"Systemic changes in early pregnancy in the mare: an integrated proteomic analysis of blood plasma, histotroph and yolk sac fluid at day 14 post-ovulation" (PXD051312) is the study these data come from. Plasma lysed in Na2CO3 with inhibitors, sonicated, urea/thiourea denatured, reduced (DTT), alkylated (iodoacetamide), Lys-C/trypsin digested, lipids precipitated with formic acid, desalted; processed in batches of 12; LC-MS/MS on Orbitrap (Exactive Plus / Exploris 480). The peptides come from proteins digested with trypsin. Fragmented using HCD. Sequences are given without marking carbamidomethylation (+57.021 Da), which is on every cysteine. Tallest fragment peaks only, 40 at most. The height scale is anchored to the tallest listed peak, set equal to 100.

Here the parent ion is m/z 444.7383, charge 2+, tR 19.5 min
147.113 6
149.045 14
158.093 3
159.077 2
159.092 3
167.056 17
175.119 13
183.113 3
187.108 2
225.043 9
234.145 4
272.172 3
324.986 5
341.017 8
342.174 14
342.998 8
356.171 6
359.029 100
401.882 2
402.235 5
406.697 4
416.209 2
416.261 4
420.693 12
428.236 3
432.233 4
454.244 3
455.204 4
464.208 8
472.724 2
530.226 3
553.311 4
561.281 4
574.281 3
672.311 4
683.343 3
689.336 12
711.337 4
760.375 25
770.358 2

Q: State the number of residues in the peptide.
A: Residues: 7.

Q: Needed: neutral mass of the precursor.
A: 887.462 Da, i.e. (m/z − 1.00728) × 2.

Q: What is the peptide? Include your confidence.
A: KAQEAWR - 0.99

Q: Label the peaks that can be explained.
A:
- 158.09: y1-NH3
- 159.09: imm W
- 175.12: y1
- 183.11: b2-NH3
- 432.23: y3
- 561.28: y4
- 672.31: y5-NH3
- 689.34: y5
- 760.38: y6

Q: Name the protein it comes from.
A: Alpha-aminoadipic semialdehyde dehydrogenase (ALDH7A1, A0A9L0R3Y5), residues 121 to 127.

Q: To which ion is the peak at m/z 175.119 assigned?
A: At m/z 175.119: y1, corresponding to the last residue (R), charge 1+.

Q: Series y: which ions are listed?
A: y1, y3, y4, y5 and y6.

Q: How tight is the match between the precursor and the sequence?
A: Error in ppm: +0.8 (calculated m/z 444.7380).